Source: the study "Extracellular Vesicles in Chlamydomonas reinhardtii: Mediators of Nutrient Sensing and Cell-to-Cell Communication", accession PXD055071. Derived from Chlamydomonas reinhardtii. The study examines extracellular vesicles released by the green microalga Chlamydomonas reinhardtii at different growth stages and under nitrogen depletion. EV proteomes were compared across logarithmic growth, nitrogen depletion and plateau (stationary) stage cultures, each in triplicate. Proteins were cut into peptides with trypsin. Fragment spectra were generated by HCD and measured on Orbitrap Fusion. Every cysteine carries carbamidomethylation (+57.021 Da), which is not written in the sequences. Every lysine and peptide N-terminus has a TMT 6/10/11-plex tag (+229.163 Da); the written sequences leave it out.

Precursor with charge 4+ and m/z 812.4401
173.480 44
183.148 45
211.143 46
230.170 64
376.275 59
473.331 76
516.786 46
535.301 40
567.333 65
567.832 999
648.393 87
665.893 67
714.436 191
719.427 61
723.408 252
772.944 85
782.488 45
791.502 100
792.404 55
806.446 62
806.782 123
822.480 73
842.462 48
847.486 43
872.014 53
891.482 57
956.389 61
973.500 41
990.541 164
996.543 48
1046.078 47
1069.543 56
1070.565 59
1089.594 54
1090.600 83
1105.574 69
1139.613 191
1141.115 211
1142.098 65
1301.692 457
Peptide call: YAAIAQNAGLVPIVEPEVLLDGEHDIDR (confidence 90%)
PTMs: only the fixed ones
Molecular formula: C142[13C]4H233N36[15N]O46
Bond coverage: 7 of 27
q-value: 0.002
From protein: Fructose-bisphosphate aldolase 1, chloroplastic (ALDCHL, Q42690)
Protein positions: 190-217
Order taken from the database: Y1-A3, N7-G9, L10-V11, P12-L20, D21-R28
Labelled peaks:
- 230.17: whole tag
- 535.30: b3
- 648.39: b4
- 719.43: b5
- 847.49: b6
- 956.39: y8
- 973.50: y17 2+
- 1070.57: y19-H2O 2+
- 1089.59: b9